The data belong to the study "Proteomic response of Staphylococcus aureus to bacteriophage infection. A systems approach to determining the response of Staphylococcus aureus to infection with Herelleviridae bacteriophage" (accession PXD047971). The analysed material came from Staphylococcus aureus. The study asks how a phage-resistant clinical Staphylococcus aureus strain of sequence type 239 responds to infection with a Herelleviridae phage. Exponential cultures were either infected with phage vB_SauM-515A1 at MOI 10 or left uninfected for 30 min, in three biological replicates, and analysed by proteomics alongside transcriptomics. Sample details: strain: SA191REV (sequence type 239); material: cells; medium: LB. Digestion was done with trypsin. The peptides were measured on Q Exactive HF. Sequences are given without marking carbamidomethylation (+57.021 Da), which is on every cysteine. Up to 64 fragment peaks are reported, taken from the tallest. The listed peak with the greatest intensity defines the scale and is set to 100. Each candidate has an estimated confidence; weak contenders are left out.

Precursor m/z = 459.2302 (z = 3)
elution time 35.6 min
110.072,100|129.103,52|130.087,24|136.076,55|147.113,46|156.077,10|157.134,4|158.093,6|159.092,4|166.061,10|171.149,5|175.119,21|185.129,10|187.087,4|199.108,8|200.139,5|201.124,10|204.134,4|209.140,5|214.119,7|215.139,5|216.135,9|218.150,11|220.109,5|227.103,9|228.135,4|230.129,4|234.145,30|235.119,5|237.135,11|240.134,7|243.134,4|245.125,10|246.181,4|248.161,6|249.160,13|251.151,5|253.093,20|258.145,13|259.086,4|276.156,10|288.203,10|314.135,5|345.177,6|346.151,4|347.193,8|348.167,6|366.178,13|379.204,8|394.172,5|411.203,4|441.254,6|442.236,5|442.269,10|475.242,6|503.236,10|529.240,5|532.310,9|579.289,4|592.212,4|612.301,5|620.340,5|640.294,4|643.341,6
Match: YLHDIHHPESK
Estimated probability: 65%
Peak labels:
m/z 147.113: y(1)
m/z 234.145: y(2)
m/z 529.240: b(4)
m/z 129.103: y(1)-H2O
m/z 130.087: y(1)-NH3
m/z 216.135: y(2)-H2O
m/z 345.177: y(3)-H2O
m/z 442.236: y(4)-H2O
m/z 579.289: y(5)-H2O
m/z 249.160: a(2)
m/z 199.108: int PE-CO
m/z 227.103: int PE
m/z 235.119: int HP
m/z 251.151: int LH
m/z 253.093: int HD
m/z 314.135: int PES
m/z 366.178: int LHD
m/z 503.236: int HDIH
m/z 110.072: imm. H
m/z 136.076: imm. Y